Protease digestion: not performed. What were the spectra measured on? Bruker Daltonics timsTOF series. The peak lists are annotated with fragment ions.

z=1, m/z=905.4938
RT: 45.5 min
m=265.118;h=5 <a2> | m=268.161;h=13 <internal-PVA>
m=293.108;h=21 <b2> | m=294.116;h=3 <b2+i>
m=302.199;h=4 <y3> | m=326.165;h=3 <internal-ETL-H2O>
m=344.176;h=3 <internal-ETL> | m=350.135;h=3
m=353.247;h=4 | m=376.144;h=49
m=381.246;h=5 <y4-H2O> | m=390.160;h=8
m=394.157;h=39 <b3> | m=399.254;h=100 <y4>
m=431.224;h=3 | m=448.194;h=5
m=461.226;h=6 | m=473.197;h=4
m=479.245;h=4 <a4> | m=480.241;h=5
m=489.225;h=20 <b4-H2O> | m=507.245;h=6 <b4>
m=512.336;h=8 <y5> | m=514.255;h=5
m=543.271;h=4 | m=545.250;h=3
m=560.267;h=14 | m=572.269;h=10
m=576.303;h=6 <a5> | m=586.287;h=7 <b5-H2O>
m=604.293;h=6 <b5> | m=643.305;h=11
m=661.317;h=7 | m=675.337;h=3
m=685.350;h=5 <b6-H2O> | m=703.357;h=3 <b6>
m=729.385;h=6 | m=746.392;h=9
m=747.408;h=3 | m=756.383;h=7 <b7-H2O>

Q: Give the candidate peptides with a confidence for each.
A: YETLPVAI (prob. 99%)

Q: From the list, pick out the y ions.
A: y3, y4 and y5.

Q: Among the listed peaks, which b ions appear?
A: b2, b3, b4, b5 and b6.